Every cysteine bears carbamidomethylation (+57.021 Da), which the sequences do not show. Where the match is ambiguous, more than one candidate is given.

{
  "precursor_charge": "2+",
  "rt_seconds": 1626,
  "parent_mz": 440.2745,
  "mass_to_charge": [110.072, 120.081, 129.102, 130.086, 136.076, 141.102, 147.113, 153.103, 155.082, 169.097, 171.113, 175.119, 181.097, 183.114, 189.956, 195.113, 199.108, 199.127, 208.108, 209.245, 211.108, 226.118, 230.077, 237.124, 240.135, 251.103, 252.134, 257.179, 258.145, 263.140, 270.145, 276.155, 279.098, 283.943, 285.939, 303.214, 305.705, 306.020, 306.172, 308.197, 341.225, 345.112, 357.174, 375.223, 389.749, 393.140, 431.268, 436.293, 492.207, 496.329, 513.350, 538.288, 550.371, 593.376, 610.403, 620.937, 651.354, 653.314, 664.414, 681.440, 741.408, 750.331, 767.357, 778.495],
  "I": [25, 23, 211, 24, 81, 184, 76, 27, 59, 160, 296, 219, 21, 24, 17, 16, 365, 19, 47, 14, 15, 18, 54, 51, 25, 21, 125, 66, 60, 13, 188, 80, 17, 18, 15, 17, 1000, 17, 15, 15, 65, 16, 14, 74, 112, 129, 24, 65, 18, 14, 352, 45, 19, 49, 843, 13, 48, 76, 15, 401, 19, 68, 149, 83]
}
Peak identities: 175.119 is y1 | 303.214 is y2 | 513.350 is y4 | 257.179 is y4^2 | 610.403 is y5 | 305.705 is y5^2 | 681.440 is y6 | 341.225 is y6^2 | 778.495 is y7 | 389.749 is y7^2 | 199.108 is b2 | 270.145 is b3 | 496.329 is y4-NH3 | 593.376 is y5-NH3 | 664.414 is y6-NH3 | 181.097 is b2-H2O | 252.134 is b3-H2O | 171.113 is a2 | 431.268 is p-H2O^2 | 141.102 is int(PA-CO) | 169.097 is int(PA) | 195.113 is int(PP) | 308.197 is int(PPI) | 436.293 is int(PPIK)
Hits:
#1 TPAPPIKR [confident, 99%]
Modified residues: none
Formula: C40H70N12O10
Error: +0.8 ppm
Share of listed intensity explained: 73%
Backbone bonds with an ion: 6 of 7
Source protein: NADH dehydrogenase [ubiquinone] 1 alpha subcomplex subunit 7 (NDUFA7, O95182)
Location: 96-103
Protein's organism: Homo sapiens
Termini: one end was not made by the enzyme
Order not fixed by the main ion series: P5-I6

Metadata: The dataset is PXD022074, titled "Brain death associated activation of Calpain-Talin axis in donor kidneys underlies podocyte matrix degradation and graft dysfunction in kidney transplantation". The sample was sourced from Homo sapiens. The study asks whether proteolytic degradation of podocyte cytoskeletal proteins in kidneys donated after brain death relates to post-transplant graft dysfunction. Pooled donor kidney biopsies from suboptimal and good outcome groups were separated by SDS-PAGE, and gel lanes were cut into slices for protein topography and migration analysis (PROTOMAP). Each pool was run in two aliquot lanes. The sample: run type: fraction series; material: kidney cortex biopsy, pooled; fraction: gel slice 23. Proteins were digested with trypsin. Acquisition instrument: Q Exactive HF.